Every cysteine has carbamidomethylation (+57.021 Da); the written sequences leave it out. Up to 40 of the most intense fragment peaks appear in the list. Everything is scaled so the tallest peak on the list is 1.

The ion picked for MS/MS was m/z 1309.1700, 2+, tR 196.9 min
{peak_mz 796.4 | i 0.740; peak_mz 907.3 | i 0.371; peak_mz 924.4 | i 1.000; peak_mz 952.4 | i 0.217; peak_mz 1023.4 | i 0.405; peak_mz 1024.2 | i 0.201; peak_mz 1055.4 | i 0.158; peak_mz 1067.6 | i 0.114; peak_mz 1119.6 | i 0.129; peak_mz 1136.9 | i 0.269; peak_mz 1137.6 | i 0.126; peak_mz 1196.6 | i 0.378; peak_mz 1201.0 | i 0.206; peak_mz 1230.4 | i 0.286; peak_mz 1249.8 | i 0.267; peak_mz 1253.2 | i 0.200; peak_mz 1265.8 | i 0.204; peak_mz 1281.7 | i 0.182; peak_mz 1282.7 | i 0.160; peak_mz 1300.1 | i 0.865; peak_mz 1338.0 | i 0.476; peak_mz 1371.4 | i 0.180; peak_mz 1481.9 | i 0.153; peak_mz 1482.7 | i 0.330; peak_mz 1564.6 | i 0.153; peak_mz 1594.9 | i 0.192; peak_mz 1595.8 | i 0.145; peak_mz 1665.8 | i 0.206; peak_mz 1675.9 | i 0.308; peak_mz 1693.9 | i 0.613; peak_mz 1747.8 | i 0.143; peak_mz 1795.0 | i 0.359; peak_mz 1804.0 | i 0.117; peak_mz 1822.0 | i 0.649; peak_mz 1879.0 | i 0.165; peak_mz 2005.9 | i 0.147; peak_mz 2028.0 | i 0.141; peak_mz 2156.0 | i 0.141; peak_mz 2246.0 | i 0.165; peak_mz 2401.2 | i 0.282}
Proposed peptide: IIEQEPLELSEAELVQGFENMAK
Chance of being right: 0.90
PTMs: none; Chemical formula: C115H185N27O40S; Monoisotopic mass: 2616.2993 Da; Mass error: +10.0 ppm; Explained intensity: 62%; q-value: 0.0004; Protein: Trigger factor (tig, S7UND9); Position in protein: 362-384; Taxon: Desulfococcus multivorans; Measured neutral mass: 2616.325 Da; Order not fixed by the main ion series: I1-Q4, E5-L7, L9-E11, F18-K23
Interpreted peaks:
{peak_mz 796.4 | i 0.740 | ion y7; peak_mz 907.3 | i 0.371 | ion unknown; peak_mz 924.4 | i 1.000 | ion y8; peak_mz 952.4 | i 0.217 | ion b8; peak_mz 1023.4 | i 0.405 | ion y9; peak_mz 1024.2 | i 0.201 | ion unknown; peak_mz 1055.4 | i 0.158 | ion unknown; peak_mz 1067.6 | i 0.114 | ion y19^2; peak_mz 1119.6 | i 0.129 | ion y10-NH3; peak_mz 1136.9 | i 0.269 | ion y10; peak_mz 1137.6 | i 0.126 | ion unknown; peak_mz 1196.6 | i 0.378 | ion unknown; peak_mz 1201.0 | i 0.206 | ion unknown; peak_mz 1230.4 | i 0.286 | ion unknown; peak_mz 1249.8 | i 0.267 | ion unknown; peak_mz 1253.2 | i 0.200 | ion unknown; peak_mz 1265.8 | i 0.204 | ion y11; peak_mz 1281.7 | i 0.182 | ion b11; peak_mz 1282.7 | i 0.160 | ion b11 13C; peak_mz 1300.1 | i 0.865 | ion parent-H2O^2; peak_mz 1338.0 | i 0.476 | ion unknown; peak_mz 1371.4 | i 0.180 | ion unknown; peak_mz 1481.9 | i 0.153 | ion b13; peak_mz 1482.7 | i 0.330 | ion unknown; peak_mz 1564.6 | i 0.153 | ion unknown; peak_mz 1594.9 | i 0.192 | ion b14; peak_mz 1595.8 | i 0.145 | ion b14 13C; peak_mz 1665.8 | i 0.206 | ion y15; peak_mz 1675.9 | i 0.308 | ion b15-H2O; peak_mz 1693.9 | i 0.613 | ion b15; peak_mz 1747.8 | i 0.143 | ion unknown; peak_mz 1795.0 | i 0.359 | ion y16; peak_mz 1804.0 | i 0.117 | ion b16-H2O; peak_mz 1822.0 | i 0.649 | ion b16; peak_mz 1879.0 | i 0.165 | ion b17; peak_mz 2005.9 | i 0.147 | ion unknown; peak_mz 2028.0 | i 0.141 | ion unknown; peak_mz 2156.0 | i 0.141 | ion unknown; peak_mz 2246.0 | i 0.165 | ion unknown; peak_mz 2401.2 | i 0.282 | ion unknown}

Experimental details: The sample originates from Desulfococcus multivorans DSM 2059. Sample details: strain: 1be1 (DSM 2059); material: cells; extract: whole-cell lysate, tryptic digest (soluble proteins, shotgun). Enzyme: trypsin. These spectra were measured on Bruker Daltonics amaZon series. Fragment m/z values are accurate only to about 0.5.